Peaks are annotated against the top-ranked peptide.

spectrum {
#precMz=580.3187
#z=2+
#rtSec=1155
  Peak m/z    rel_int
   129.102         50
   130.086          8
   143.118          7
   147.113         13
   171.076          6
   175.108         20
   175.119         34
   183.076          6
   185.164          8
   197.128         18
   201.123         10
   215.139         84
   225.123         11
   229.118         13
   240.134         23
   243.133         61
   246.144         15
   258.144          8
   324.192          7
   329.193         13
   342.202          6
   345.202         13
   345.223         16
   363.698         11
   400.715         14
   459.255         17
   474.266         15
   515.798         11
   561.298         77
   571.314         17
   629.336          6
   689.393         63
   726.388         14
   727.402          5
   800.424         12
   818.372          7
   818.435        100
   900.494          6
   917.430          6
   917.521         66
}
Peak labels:
175.119 y1 +R
345.223 y3 +AV
474.266 y4 +E
561.298 y5 +S
689.393 y6 +K
345.202 y6++
818.435 y7 +E
459.255 y8++ +V
515.798 y9++ +L
243.133 b2 +EL
342.202 b3 +V
800.424 y7-H2O
400.715 y7-H2O++
225.123 b2-H2O
324.192 b3-H2O
215.139 a2
571.314 precursor-H2O++
201.123 int VE-CO
229.118 int VE
240.134 int EK-H2O
258.144 int EK
Rank 1: ELVEKSEAVR (99%)
Modified residues: none; Theoretical neutral mass: 1158.6245 Da; Mass error: -1.4 ppm; Intensity explained: 68%; Bonds covered: 8 of 9; Neutral mass: 1158.623 Da; Order not shown by the fragments: A8-V9

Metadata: Sample from Homo sapiens. The sample: clinical group: histologically normal; time: fetal; material: gut; extract: basic reversed-phase peptide fractionation; method: basic reversed-phase fractionation, LTQ Orbitrap Elite; fraction: 09. Proteolysis was carried out with trypsin. Spectra were acquired by HCD fragmentation.